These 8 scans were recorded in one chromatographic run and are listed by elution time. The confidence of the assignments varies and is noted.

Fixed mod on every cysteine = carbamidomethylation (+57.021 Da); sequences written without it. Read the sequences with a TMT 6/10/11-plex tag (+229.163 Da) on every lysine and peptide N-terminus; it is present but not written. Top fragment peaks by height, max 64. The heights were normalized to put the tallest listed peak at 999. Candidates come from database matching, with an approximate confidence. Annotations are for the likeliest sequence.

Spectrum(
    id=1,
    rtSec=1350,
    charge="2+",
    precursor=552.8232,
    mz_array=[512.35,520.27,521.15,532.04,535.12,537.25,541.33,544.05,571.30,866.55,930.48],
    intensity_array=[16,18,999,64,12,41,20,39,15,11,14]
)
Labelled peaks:
- 930.48: b6
- 544.05: p-H2O^2
Rank 1: QQIM[Oxidation]ALR (60%); another sequence or form (40%)
Observed mass: 1103.632 Da

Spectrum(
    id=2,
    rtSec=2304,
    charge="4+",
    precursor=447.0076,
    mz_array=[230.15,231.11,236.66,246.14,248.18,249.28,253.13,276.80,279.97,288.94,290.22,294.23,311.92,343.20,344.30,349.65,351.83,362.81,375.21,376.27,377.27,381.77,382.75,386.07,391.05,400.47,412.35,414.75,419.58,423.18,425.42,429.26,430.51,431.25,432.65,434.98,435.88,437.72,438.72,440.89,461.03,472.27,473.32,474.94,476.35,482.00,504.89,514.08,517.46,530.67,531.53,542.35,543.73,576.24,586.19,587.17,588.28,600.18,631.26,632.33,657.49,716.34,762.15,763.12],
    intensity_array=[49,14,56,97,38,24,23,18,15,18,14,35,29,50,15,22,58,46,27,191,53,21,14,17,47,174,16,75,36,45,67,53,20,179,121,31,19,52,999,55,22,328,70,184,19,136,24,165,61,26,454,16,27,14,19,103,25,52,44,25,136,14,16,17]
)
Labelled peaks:
- 246.14: y2
- 375.21: y3
- 472.27: y4
- 587.17: y5
- 362.81: y6^2
- 474.94: b4^2
- 531.53: b5^2
- 657.49: b7^2
- 438.72: b7^3
- 514.08: b9^3
- 400.47: y10^3 or b6^3
- 473.32: y4+i
- 588.28: y5+i
Rank 1: KDFVLHDPEAR (99%)
Mods: only the fixed ones
Observed mass: 1784.001 Da
Order not shown by the fragments: K1-V4, A10-R11

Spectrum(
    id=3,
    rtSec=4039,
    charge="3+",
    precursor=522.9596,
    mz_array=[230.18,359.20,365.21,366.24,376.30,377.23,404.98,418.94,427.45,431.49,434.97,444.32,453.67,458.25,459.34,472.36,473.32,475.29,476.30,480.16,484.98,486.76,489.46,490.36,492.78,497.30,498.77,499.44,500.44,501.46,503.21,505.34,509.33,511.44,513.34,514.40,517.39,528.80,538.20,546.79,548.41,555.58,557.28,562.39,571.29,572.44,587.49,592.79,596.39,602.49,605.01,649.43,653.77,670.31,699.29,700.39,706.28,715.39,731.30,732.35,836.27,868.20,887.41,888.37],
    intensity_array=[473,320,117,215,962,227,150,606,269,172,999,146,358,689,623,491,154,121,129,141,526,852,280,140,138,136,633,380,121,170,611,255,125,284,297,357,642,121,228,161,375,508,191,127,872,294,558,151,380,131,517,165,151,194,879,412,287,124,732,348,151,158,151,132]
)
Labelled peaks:
- 359.20: y3
- 472.36: y4
- 731.30: y6
- 366.24: y6^2
- 434.97: y7^2
- 555.58: y9^2
- 458.25: b2
- 699.29: b4
- 418.94: b5^2
- 548.41: b7^2
- 605.01: b8^2
- 653.77: b9^2
- 498.77: y8^2 or b6^2
- 571.29: y5 or b3
- 473.32: y4+i
- 700.39: b4+i
- 732.35: y6+i
Rank 1: LDLQHCVLPSR (99%)
Mods: only the fixed ones
Observed mass: 1565.857 Da
Order not shown by the fragments: L1-D2, L3-Q4, C6-V7, S10-R11

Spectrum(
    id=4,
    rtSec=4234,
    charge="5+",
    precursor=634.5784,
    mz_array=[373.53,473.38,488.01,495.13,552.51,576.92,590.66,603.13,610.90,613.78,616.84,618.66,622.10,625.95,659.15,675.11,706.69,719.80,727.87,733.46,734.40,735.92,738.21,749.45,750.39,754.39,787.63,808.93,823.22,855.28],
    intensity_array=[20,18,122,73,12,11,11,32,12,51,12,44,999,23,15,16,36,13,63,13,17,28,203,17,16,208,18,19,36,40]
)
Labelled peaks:
- 855.28: b11^2
- 738.21: b9-H2O^2
Rank 1: TGKPM[Oxidation]INLYTDKDTGKPK (90%)
Mods: oxidation on M5
Observed mass: 3167.856 Da
Order not shown by the fragments: T1-D11, K12-K18

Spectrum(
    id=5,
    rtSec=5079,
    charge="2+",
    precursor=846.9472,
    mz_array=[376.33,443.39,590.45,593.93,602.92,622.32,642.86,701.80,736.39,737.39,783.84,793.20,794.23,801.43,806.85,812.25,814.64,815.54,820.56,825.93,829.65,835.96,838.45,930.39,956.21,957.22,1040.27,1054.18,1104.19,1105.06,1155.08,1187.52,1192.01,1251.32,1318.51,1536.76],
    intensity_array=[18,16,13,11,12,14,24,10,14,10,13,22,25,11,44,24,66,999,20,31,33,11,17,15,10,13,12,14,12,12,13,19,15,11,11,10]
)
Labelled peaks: -
Rank 1: NVFM[Oxidation]YGCSIK (90%)
Mods: oxidation on M4
Observed mass: 1691.880 Da
Order not shown by the fragments: N1-K10

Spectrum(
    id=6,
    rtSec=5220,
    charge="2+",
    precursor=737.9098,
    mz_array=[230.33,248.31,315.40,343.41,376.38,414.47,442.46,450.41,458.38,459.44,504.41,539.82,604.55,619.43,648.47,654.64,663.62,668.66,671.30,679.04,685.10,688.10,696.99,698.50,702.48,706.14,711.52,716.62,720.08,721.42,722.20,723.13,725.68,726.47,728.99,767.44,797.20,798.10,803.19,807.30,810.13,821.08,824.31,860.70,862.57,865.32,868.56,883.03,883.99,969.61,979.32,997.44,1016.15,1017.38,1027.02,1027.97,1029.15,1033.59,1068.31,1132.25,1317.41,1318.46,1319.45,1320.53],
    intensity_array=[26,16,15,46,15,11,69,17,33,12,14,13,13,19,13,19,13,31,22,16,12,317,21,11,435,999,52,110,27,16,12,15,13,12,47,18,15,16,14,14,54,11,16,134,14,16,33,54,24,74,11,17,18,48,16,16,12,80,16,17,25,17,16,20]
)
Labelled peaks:
- 1033.59: y9
- 343.41: b1
- 442.46: b2
- 668.66: b4
- 728.99: p-H2O^2
Rank 1: LVPEVM[Oxidation]LSGER (90%)
Mods: oxidation on M6
Observed mass: 1473.805 Da
Order not shown by the fragments: P3-E4, V5-R11

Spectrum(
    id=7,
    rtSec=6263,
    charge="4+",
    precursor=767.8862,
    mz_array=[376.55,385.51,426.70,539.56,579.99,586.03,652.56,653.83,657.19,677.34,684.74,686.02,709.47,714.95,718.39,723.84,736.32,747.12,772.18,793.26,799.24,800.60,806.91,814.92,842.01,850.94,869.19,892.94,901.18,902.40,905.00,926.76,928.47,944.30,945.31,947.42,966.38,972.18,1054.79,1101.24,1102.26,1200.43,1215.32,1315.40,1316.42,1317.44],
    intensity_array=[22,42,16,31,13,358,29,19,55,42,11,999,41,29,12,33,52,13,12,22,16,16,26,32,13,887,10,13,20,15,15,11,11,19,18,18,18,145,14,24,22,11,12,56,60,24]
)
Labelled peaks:
- 901.18: b5
- 972.18: b6
- 1101.24: b7
- 1315.40: b9
- 714.95: b10^2
Rank 1: YYSEEAEVDLRDPGRDYELYK (90%)
Mods: only the fixed ones
Observed mass: 3067.516 Da
Order not shown by the fragments: Y1-E5, V8-D9, R11-K21

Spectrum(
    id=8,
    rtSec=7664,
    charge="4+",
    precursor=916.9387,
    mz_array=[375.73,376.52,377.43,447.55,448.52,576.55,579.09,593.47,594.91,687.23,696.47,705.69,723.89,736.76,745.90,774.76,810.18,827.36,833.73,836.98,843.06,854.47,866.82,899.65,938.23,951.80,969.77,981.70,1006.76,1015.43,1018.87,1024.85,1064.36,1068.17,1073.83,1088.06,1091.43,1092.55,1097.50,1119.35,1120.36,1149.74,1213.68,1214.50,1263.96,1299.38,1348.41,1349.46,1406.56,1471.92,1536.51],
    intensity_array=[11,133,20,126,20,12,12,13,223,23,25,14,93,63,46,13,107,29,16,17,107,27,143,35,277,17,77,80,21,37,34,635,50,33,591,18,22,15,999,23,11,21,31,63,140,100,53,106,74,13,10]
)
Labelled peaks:
- 376.52: y1
- 447.55: y2
- 723.89: y4
- 969.77: y6
- 1149.74: b18^2
- 1214.50: b19^2
- 810.18: b19^3
- 1263.96: b20^2
- 843.06: b20^3
- 1299.38: b21^2
- 866.82: b21^3
- 1406.56: b23^2
- 938.23: b23^3
- 981.70: b24^3
- 1024.85: b25^3
- 1073.83: b26^3
- 1097.50: b27^3
- 377.43: y1+i
- 448.52: y2+i
Rank 1: HSVEVTNCFSVPHNESEDEVAVDMEFAK (90%)
Mods: only the fixed ones
Observed mass: 3663.726 Da
Order not shown by the fragments: H1-D18

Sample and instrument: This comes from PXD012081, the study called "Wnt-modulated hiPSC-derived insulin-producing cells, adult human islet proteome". Sample: Homo sapiens. Experimental condition: run type: fraction series; material: hiPSC-derived pancreatic endocrine cells and adult pancreatic islets (mixed in TMT pool); extract: basic pH reversed-phase peptide fraction. Digestion of the proteins employed trypsin. Fragment spectra were generated by CID and measured on Orbitrap Fusion. The fragment scans are low resolution (about ±0.5 m/z).